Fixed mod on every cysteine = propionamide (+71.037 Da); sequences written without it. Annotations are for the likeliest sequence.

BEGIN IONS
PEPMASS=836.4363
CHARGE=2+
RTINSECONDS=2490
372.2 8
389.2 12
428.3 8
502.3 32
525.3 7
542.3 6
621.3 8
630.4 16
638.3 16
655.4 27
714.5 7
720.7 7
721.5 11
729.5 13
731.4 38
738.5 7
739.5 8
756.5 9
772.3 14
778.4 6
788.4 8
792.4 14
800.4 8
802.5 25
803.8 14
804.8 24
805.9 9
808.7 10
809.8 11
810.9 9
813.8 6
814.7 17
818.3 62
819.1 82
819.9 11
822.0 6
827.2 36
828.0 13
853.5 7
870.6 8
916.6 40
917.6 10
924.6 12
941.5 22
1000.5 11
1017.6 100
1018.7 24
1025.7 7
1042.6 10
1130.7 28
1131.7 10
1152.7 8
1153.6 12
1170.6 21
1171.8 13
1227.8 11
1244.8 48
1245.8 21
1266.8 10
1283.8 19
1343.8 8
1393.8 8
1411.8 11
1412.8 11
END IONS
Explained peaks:
  372.2 y3-NH3+
  389.2 y3+
  428.3 b4+
  502.3 y4+
  525.3 b5-NH3+
  542.3 b5+
  630.4 y5+
  638.3 b6-NH3+
  655.4 b6+
  714.5 y6-NH3+
  720.7 y13-H2O++
  729.5 y13++
  731.4 y6+
  738.5 b7-H2O+
  756.5 b7+
  802.5 y7+
  827.2 parent-H2O++
  853.5 b8-NH3+
  870.6 b8+
  916.6 y8+
  917.6 y8+ isotope
  924.6 b9-NH3+
  941.5 b9+
  1000.5 y9-NH3+
  1017.6 y9+
  1018.7 y9+ isotope
  1025.7 b10-NH3+
  1042.6 b10+
  1130.7 y10+
  1131.7 y10+ isotope
  1152.7 b11-H2O+
  1153.6 b11-NH3+
  1170.6 b11+
  1171.8 b11+ isotope
  1244.8 y11+
  1245.8 y11+ isotope
  1283.8 b12+
  1343.8 y12+
  1393.8 b13-H2O+
  1411.8 b13+
  1412.8 b13+ isotope
Call: VDNVNLTNATQLQNK
Probability correct: 99%
Alternative assignments: none
Chemical formula: C69H118N22O26 | Theoretical neutral mass: 1670.8588 Da | Precursor error: -0.4 ppm | Explained intensity: 67% | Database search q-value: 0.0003 | Species: Clostridioides difficile | Precursor neutral mass: 1670.858 Da

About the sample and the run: Origin (species): Clostridioides difficile 630. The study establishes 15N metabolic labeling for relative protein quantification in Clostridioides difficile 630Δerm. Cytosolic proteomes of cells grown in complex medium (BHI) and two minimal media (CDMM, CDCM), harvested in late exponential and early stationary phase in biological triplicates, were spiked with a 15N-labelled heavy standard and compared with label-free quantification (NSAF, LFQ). Digest: trypsin. Spectra were acquired by CID fragmentation; the instrument was LTQ Orbitrap Velos. Fragments were measured at unit resolution, so match them within 0.5 m/z.